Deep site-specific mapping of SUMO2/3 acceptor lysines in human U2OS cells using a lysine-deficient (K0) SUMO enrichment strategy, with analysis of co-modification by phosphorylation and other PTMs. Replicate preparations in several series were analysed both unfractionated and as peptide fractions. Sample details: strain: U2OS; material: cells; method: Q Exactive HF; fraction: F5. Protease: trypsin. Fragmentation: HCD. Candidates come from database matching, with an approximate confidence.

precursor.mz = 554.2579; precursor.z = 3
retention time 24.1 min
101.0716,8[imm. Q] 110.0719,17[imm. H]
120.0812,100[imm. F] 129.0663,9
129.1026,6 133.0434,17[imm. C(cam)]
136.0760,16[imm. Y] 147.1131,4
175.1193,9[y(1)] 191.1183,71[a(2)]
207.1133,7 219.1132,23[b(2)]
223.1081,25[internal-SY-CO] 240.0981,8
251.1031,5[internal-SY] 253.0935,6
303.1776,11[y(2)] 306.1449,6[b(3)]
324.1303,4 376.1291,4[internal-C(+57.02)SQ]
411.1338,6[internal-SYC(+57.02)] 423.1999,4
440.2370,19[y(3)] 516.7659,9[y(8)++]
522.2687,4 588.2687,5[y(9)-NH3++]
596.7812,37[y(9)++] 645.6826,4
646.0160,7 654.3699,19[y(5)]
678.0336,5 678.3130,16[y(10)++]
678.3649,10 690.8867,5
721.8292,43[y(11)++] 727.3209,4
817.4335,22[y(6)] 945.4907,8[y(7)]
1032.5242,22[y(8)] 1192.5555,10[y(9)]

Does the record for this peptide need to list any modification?
Yes, the peptide bears carbamidomethylation on C5.

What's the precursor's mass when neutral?
Evaluating 3 × (m/z − 1.00728) gives 1659.752 Da.

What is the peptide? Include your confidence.
AFSYC(+57.02)SQYTLHQR
Probability correct: 99%

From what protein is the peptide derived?
Zinc finger protein 571 (ZNF571, Q7Z3V5), residues 259 to 271.

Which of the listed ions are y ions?
y1, y2, y3, y5, y6, y7, y8, y9, y10 and y11.